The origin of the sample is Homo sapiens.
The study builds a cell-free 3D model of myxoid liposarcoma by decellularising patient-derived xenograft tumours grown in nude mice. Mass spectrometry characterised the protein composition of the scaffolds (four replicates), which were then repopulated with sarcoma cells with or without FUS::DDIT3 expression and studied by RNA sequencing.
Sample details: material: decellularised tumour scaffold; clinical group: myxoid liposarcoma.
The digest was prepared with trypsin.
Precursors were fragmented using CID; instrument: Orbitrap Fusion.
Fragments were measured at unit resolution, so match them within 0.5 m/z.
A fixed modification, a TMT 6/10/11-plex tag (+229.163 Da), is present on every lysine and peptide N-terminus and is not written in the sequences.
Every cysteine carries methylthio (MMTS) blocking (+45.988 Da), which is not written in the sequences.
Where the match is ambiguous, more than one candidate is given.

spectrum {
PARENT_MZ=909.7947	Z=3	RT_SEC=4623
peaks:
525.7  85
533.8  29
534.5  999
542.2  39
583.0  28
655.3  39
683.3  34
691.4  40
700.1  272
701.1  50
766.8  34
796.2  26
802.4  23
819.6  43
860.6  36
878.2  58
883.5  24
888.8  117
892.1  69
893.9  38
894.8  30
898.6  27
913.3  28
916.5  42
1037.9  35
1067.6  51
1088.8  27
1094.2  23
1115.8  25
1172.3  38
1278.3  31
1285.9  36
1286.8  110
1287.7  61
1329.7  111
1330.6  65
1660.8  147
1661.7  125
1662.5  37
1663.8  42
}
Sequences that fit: {"CYLFGGLANDSEDPKNNIPR": 0.90}
Elemental formula: C113[13C]8H189N29[15N]2O36S2 | Calculated mass: 2726.3562 Da | Precursor error: +2.2 ppm | Backbone bonds with an ion: 7 of 19 | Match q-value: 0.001 | Protein match: Host cell factor 1 (HCFC1, P51610) | Location: 149-168 | Protein's organism: Homo sapiens | Neutral mass: 2726.362 Da | Order not fixed by the main ion series: C1-Y2, L7-D10, S11-D13, P14-N17, I18-R20
Explained peaks: 534.5 y(7)++, 542.2 b(2), 655.3 b(3), 700.1 y(10)++, 802.4 b(4), 916.5 b(6), 1067.6 y(7), 1172.3 b(17)++, 1329.7 b(10), 1330.6 b(10) isotope, 1660.8 b(13), 1661.7 b(13) isotope